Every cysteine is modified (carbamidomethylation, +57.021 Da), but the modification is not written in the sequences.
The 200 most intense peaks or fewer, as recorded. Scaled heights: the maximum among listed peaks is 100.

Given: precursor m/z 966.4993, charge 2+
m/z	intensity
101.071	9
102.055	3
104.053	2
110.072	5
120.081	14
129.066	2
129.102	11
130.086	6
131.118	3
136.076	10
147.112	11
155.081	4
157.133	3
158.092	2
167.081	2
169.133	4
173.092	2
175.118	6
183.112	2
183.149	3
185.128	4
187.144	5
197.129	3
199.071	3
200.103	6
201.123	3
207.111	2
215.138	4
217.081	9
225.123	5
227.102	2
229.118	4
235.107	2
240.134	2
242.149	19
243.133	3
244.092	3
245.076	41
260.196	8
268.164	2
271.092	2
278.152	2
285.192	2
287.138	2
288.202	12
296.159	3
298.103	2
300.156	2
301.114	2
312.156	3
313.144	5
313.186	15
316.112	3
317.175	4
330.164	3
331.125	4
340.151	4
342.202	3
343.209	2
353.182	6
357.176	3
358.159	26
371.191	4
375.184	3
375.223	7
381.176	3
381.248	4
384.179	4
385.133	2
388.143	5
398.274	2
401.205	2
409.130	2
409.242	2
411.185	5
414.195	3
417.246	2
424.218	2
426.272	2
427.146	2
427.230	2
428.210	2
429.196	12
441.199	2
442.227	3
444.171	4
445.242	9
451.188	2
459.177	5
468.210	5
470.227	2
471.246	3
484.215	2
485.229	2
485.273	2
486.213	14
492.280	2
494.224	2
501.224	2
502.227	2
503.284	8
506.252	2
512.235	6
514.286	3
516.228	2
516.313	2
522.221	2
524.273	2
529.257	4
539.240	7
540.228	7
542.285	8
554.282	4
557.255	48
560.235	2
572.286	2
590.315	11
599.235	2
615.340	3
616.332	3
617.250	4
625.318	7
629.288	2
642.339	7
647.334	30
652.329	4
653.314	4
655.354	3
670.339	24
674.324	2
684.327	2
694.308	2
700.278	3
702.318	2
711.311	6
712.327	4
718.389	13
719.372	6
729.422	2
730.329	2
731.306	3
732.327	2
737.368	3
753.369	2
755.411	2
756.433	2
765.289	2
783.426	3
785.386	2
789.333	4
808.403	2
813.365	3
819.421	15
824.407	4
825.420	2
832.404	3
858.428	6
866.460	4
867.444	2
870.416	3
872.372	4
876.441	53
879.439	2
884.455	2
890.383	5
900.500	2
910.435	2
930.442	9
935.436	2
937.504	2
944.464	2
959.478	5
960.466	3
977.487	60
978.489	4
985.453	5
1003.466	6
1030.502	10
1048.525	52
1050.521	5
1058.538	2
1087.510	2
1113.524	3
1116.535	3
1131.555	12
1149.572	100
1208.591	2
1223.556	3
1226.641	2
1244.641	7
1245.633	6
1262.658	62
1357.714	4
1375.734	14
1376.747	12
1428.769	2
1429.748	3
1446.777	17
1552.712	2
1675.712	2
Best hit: DELQALLTATGTAGSQDIK
Confidence: 99%
Runners-up: none close
Mods: none
Bonds covered: 16 of 18
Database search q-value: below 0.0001
Species: Mus musculus
Precursor neutral mass: 1930.984 Da
Peak annotations: 101.071 -> Imm-Q, 102.055 -> Imm-E, 129.066 -> int AG, 129.102 -> y(1)-H2O+, 130.086 -> y(1)-NH3+, 147.112 -> y(1)+, 155.081 -> int TA-H2O, 157.133 -> int AL-CO, 173.092 -> int TA, 185.128 -> int AL, 187.144 -> int LT-CO, 197.129 -> int LT-H2O, 200.103 -> int QA, 201.123 -> int DI-CO, 215.138 -> int LT, 217.081 -> a(2)+, 225.123 -> int EL-H2O, 229.118 -> int DI, 242.149 -> int LQ, 243.133 -> int EL, 244.092 -> int QD, 245.076 -> b(2)+, 260.196 -> y(2)+, 313.186 -> int LQA, 330.164 -> a(3)+, 331.125 -> int SQD, 340.151 -> b(3)-H2O+, 353.182 -> int ELQ-H2O, 357.176 -> int QDI, 358.159 -> b(3)+, 371.191 -> int ELQ, 375.223 -> y(3)+, 388.143 -> int GSQD, 426.272 -> int LQAL, 442.227 -> int ELQA, 468.210 -> b(4)-H2O+, 485.273 -> y(4)-H2O+, 486.213 -> b(4)+, 503.284 -> y(4)+, 529.257 -> a(5)+, 539.240 -> b(5)-H2O+, 540.228 -> b(5)-NH3+, 557.255 -> b(5)+, 590.315 -> y(5)+, 647.334 -> y(6)+, 652.329 -> b(6)-H2O+, 653.314 -> b(6)-NH3+, 670.339 -> b(6)+, 783.426 -> b(7)+, 819.421 -> y(8)+, 858.428 -> y(9)-H2O+, 866.460 -> b(8)-H2O+, 867.444 -> b(8)-NH3+, 876.441 -> y(9)+, 937.504 -> b(9)-H2O+, 959.478 -> y(10)-H2O+, 960.466 -> y(10)-NH3+, 977.487 -> y(10)+, 978.489 -> y(10)+ M+1, 1048.525 -> y(11)+, 1131.555 -> y(12)-H2O+, 1149.572 -> y(12)+, 1244.641 -> y(13)-H2O+, 1262.658 -> y(13)+, 1375.734 -> y(14)+, 1376.747 -> y(14)+ M+1, 1428.769 -> y(15)-H2O+, 1429.748 -> y(15)-NH3+, 1446.777 -> y(15)+

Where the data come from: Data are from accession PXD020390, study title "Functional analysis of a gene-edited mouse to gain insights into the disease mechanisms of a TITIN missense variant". The material is from Mus musculus. Experimental condition: material: heart. Protease: trypsin. The instrument in this experiment was Q Exactive.